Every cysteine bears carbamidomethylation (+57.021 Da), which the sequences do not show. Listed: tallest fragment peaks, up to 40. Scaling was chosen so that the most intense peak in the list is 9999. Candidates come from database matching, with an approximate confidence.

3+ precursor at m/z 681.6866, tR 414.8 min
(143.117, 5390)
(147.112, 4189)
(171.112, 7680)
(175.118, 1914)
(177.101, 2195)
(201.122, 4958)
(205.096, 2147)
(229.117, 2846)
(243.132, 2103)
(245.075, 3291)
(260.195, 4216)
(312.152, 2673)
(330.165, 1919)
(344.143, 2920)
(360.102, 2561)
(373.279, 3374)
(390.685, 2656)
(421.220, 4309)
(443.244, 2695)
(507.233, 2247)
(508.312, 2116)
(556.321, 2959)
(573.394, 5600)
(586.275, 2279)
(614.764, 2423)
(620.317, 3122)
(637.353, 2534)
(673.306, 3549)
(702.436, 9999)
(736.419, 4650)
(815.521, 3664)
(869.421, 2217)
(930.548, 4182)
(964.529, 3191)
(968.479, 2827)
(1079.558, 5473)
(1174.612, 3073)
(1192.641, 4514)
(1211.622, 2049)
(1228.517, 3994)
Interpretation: FGPFHSPVDEDIESLLLK
Conf.: 99%
Formula: C95H143N21O29; Precursor mass error: +0.9 ppm; Share of listed intensity explained: 62%; Bond coverage: 11 of 17; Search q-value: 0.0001; Source protein: J domain-containing protein (TRIADDRAFT_21978, B3RR77); Protein positions: 343-360; Residues whose order the peaks leave open: F1-G2, P3-H5, P7-V8, D9-E10, S14-L15
Fragment assignments:
(143.117, 5390) = none
(147.112, 4189) = y1
(171.112, 7680) = none
(175.118, 1914) = none
(177.101, 2195) = a2
(201.122, 4958) = int. SL
(205.096, 2147) = b2
(229.117, 2846) = int. DI
(243.132, 2103) = int. IE
(245.075, 3291) = int. DE
(260.195, 4216) = y2
(312.152, 2673) = int. PVD
(330.165, 1919) = int. IES
(344.143, 2920) = int. VDE
(360.102, 2561) = int. DED
(373.279, 3374) = y3
(390.685, 2656) = none
(421.220, 4309) = int. HSPV
(443.244, 2695) = int. IESL
(507.233, 2247) = none
(508.312, 2116) = none
(556.321, 2959) = none
(573.394, 5600) = y5
(586.275, 2279) = b5
(614.764, 2423) = b11^2+
(620.317, 3122) = none
(637.353, 2534) = none
(673.306, 3549) = b6
(702.436, 9999) = y6
(736.419, 4650) = none
(815.521, 3664) = y7
(869.421, 2217) = b8
(930.548, 4182) = y8
(964.529, 3191) = none
(968.479, 2827) = none
(1079.558, 5473) = none
(1174.612, 3073) = y10
(1192.641, 4514) = none
(1211.622, 2049) = none
(1228.517, 3994) = b11
Probably co-isolated: VALDDIVEFLTK [z=2] - 171.112 -> b2, 508.312 -> y4, 637.353 -> y5, 736.419 -> y6, 964.529 -> y8, 1079.558 -> y9, 1192.641 -> y10

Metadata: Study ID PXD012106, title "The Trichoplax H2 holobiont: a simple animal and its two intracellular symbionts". The sample was obtained from Trichoplax sp. H2. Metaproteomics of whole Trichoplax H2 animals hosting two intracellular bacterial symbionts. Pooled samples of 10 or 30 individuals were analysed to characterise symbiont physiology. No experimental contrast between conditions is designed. The sample: material: whole animals. Proteins were proteolysed with trypsin. The mass spectrometer used was Q Exactive, with HCD as the fragmentation method.